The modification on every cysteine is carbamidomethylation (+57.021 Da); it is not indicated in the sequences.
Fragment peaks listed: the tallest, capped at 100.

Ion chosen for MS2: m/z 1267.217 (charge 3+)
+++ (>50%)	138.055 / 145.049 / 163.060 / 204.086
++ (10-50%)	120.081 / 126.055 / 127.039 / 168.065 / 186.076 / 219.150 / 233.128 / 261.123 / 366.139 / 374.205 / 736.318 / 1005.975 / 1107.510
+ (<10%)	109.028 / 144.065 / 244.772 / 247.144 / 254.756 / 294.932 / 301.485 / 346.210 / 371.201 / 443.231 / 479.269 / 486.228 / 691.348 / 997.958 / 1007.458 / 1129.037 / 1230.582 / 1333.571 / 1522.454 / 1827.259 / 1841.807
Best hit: VFPYISVMVNN(+1540.53)GSLSYDHSK as its M+2 isotope
Conf.: probable, 90%
Modified residues: an N-glycan of composition HexNAc2Hex7 on N11; Molecular formula: C160H249N27O76S; Theoretical neutral mass: 3796.6170 Da; Explained intensity: 62%; Backbone bonds with an ion: 5 of 19; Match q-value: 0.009; Source protein: Vesicular integral-membrane protein VIP36 (LMAN2, Q12907); Stretches of unproven order: V1-F2, P3-N10, N11-L14, S15-Y16, H18-K20
Annotation: {"120.08": "Imm-F", "138.06": "HexNAc fragment", "144.07": "HexNAc fragment", "168.07": "HexNAc-2H2O", "186.08": "HexNAc-H2O", "204.09": "HexNAc", "219.15": "a2", "233.13": "PY-CO internal", "247.14": "b2", "261.12": "PY internal", "366.14": "HexHexNAc", "371.20": "y3", "374.21": "PYI internal", "486.23": "y4", "691.35": "PYISVM internal", "736.32": "y6", "1005.98": "y18++", "1107.51": "y10", "1129.04": "Y0++", "1230.58": "Y1++"}

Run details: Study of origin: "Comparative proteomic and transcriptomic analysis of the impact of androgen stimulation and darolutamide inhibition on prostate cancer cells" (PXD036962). Organism of origin: Homo sapiens. Proteins were cut into peptides with trypsin. Acquisition: HCD on Q Exactive Plus.